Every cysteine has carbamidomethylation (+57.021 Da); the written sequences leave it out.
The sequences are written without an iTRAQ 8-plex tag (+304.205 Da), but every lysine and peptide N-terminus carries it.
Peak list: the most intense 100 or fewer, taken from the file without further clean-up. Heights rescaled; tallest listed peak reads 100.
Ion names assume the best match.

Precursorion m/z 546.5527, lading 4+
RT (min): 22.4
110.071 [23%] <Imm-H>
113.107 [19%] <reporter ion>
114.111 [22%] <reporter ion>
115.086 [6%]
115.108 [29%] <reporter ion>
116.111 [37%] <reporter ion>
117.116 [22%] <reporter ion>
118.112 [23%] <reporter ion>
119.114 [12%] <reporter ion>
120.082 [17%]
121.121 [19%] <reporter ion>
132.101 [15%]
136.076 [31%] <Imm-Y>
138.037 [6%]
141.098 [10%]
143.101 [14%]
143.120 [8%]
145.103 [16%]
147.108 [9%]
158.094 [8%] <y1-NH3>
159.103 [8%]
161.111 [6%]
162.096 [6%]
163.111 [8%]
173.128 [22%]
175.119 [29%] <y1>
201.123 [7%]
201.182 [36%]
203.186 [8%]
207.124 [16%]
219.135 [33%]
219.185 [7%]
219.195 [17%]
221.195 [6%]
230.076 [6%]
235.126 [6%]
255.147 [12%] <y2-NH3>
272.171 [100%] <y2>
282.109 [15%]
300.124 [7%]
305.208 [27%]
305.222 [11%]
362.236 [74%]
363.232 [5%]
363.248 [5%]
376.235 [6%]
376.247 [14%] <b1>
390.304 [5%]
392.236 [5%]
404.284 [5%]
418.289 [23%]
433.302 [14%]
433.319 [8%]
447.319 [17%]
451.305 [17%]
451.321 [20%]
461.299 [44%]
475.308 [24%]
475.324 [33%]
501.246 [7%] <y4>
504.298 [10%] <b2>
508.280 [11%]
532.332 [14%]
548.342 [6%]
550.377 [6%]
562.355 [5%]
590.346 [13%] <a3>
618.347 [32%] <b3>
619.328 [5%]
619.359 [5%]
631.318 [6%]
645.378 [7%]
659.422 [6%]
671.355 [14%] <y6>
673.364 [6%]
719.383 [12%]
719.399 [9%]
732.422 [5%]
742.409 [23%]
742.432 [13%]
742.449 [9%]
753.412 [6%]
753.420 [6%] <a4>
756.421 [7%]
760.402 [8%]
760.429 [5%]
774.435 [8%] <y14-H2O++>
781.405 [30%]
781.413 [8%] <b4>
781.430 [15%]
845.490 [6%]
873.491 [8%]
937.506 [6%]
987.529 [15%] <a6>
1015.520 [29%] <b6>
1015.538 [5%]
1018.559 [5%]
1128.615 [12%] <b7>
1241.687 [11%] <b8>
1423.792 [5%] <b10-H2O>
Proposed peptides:
- AQNYPHILVTAGLNDPR: 0.99
Elemental formula: C90[13C]7H155N28[15N]O28
Share of listed intensity explained: 39%
Bond coverage: 11 of 16

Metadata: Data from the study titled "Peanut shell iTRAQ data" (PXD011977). The specimen is from Arachis hypogaea. The sample: run type: fraction series; material: shell; extract: high-pH reversed-phase peptide fraction; itraq channels: mixed treatment conditions. Digest: trypsin. Analysis was carried out on TripleTOF 5600.